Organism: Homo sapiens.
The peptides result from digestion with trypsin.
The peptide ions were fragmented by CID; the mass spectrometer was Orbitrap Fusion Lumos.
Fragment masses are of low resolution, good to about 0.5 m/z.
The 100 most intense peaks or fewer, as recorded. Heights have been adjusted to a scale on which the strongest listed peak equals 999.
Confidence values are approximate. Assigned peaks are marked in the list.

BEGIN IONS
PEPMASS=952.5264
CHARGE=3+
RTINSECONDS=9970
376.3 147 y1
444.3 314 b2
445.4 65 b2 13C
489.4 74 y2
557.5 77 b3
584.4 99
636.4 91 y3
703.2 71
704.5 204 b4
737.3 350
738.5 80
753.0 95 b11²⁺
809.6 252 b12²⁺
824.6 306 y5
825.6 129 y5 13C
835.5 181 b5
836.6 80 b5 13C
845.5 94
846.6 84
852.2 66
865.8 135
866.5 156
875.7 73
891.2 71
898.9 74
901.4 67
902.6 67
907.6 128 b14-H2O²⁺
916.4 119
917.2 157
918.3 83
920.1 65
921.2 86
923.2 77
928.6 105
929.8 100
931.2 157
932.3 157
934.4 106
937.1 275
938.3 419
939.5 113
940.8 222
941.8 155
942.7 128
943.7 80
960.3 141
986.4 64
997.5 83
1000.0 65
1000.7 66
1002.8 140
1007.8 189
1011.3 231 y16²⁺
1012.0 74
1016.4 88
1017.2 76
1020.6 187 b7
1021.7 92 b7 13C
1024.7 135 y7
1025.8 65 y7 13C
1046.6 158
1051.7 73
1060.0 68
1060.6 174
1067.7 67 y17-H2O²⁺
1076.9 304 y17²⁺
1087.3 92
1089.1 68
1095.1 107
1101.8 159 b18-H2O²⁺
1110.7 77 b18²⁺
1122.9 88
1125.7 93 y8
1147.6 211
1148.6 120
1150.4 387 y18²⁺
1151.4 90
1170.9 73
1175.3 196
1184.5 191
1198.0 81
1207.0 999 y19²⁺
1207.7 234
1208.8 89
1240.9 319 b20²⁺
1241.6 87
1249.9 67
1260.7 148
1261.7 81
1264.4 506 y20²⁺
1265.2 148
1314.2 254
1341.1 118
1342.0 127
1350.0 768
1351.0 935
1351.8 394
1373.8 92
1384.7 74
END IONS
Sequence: [TMT6plex]-VDLFMGQFSEVLLTSISTFIK[TMT6plex], carrying a sodium ion in place of a proton (+21.982 Da) at an undetermined site, highly likely, 90%
Protein's organism: Homo sapiens; Neutral mass: 2854.557 Da